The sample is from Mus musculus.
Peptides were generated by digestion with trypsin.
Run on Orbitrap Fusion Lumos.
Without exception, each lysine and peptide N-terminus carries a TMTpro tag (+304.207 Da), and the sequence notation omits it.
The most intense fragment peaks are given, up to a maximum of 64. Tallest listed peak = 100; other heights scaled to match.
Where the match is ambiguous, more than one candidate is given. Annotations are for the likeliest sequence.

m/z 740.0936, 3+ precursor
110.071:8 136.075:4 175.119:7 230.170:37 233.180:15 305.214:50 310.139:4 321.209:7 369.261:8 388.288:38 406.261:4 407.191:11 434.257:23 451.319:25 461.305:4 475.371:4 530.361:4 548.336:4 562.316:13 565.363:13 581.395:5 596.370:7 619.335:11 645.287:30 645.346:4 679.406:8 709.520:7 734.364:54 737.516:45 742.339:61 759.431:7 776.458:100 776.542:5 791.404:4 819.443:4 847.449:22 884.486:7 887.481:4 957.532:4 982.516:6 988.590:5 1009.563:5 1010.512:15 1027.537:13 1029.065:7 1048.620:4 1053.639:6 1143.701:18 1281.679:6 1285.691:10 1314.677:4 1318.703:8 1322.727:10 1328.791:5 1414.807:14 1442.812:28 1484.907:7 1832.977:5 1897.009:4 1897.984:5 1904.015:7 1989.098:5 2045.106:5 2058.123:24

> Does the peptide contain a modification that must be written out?
Yes. Modification list: deamidation on N4.

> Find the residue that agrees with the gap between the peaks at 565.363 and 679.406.
Observed difference: 114.043. Matching residue: asparagine (N). Residue mass: 114.043.

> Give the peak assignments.
136.075 (imm. Y), 305.214 (tag ion), 406.261 (a1), 434.257 (b1), 451.319 (y1), 548.336 (y2-NH3), 562.316 (b2), 565.363 (y2), 596.370 (y5-NH3 2+), 619.335 (b3), 679.406 (y3), 734.364 (b4), 759.431 (y4-NH3), 776.458 (y4), 847.449 (b5), 884.486 (b10 2+), 982.516 (a6), 1010.512 (b6), 1442.812 (b7), 1484.907 (y7)

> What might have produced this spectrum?
EQGN[Deamidated]IYKPNNK
Match confidence: 0.99
Lower-ranked matches: -